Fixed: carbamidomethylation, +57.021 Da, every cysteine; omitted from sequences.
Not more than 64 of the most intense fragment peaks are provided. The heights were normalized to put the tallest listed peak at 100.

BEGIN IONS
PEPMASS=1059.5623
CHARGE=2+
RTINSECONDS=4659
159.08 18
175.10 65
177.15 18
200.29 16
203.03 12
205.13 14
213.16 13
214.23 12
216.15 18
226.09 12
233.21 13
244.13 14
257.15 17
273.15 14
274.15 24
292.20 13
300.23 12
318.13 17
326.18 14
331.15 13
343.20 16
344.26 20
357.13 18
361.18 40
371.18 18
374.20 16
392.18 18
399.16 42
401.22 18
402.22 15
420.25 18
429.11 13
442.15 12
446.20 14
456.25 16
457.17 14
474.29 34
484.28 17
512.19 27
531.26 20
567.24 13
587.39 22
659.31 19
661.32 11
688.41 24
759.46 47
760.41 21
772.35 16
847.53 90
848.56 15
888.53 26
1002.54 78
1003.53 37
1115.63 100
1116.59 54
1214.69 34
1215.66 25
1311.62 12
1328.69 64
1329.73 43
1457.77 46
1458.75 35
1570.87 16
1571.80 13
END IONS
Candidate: SCQTALVEILDVIVRSFAP
Confidence in the match: 85%
Modified residues: only the fixed ones
Monoisotopic mass: 2117.1191 Da
Intensity explained: 27%
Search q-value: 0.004
Protein: Isoleucine--tRNA ligase, mitochondrial (IARS2, Q9NSE4)
Residues: 818-836
Organism: Homo sapiens
Measured neutral mass: 2117.110 Da
Ions assigned: b5-NH3 531.26, y6-NH3 659.31, b6 661.32, b7 760.41, y8 888.53, b9 1002.54, y9 1003.53, b10 1115.63, b12-H2O 1311.62, y13 1457.77, y13 iso1 1458.75, y14 1570.87, y14 iso1 1571.80

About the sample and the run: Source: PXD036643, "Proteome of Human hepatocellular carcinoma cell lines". The sample originates from Homo sapiens. Sample conditions: run type: fraction series; strain: HCCLM3; material: cultured cells; health: hepatocellular carcinoma; medium: DMEM with 10% fetal bovine serum; extract: whole-cell lysate tryptic peptides, high-pH reversed-phase fractionated; fraction: 1. Proteolysis was carried out with trypsin. MS2 spectra: HCD, acquired on Q Exactive HF. Fragments were measured at unit resolution, so match them within 0.5 m/z.